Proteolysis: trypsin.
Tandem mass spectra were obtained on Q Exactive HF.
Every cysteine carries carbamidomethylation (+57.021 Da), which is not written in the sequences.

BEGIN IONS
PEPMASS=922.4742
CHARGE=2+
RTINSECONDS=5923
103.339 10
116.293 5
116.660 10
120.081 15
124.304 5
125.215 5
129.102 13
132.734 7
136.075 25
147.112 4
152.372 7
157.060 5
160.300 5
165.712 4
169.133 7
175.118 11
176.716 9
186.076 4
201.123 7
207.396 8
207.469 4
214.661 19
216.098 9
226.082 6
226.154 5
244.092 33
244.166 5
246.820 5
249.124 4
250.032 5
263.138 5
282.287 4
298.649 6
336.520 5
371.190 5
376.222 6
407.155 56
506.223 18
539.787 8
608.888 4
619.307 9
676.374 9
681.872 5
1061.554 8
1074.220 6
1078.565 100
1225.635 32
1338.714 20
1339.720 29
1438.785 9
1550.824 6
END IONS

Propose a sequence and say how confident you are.
NEYVLFPTGFPKFER
Probability: 99%

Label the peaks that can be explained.
imm(F) 120.081, imm(Y) 136.075, y1 175.118, a2 216.098, b2-H2O 226.082, int. PK 226.154, b2 244.092, int. YV 263.138, int. YVL 376.222, b3 407.155, b4 506.223, y9 2+ 539.787, b5 619.307, y5 676.374, y9 1078.565, y10 1225.635, y11 1338.714, y11 isotope 1339.720

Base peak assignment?
Peak m/z 1078.565 -> y9: the last 9 residues (PTGFPKFER), charge 1+.

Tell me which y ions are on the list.
y1, y5, y9, y10 and y11.

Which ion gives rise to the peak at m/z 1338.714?
The annotation at m/z 1338.714 is y11, which stands for the last 11 residues (LFPTGFPKFER), charge 1+.